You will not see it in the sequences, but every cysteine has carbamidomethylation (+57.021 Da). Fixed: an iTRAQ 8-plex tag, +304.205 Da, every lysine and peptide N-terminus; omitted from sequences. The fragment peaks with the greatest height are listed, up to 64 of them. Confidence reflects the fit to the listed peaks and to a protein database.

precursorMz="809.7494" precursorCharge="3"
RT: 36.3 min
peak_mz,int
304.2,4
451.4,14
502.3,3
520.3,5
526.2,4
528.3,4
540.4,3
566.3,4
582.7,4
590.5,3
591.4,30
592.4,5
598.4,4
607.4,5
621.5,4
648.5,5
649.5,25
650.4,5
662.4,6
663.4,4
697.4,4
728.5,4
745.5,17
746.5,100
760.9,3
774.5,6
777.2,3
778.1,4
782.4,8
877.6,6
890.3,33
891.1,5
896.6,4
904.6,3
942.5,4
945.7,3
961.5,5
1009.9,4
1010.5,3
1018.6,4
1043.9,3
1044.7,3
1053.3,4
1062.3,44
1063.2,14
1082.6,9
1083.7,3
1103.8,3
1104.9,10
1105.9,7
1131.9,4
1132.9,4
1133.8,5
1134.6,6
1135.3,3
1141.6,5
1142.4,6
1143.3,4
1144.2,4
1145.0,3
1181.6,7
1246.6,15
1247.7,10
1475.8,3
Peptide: SQEPSAGGLDVGECEKR
Match confidence: 99%
Modified residues: only the fixed ones; Elemental formula: C86[13C]14H167N29[15N]2O36S; Theoretical neutral mass: 2426.2321 Da; Precursor error: -2.4 ppm; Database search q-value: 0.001; Measured neutral mass: 2426.226 Da
Fragment annotation: 304.2 is y2(2+), 502.3 is b2-18, 520.3 is b2, 590.5 is y2-17, 591.4 is y7(2+), 607.4 is y2, 621.5 is a3, 649.5 is b3, 650.4 is b3 iso1, 728.5 is b4-18, 746.5 is b4, 890.3 is y14(2+), 896.6 is y4, 904.6 is b6, 961.5 is b7, 1082.6 is y6, 1083.7 is y6 iso1, 1181.6 is y7, 1246.6 is b10, 1247.7 is b10 iso1

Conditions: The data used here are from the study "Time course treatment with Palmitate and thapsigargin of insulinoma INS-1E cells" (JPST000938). The sample was obtained from Rattus rattus. Recorded for this sample: material: INS-1E insulinoma cells; strain: INS-1E. Protein digestion was performed with trypsin. Instrument and fragmentation method: LTQ Orbitrap Velos, CID. Fragments were measured at unit resolution, so match them within 0.5 m/z.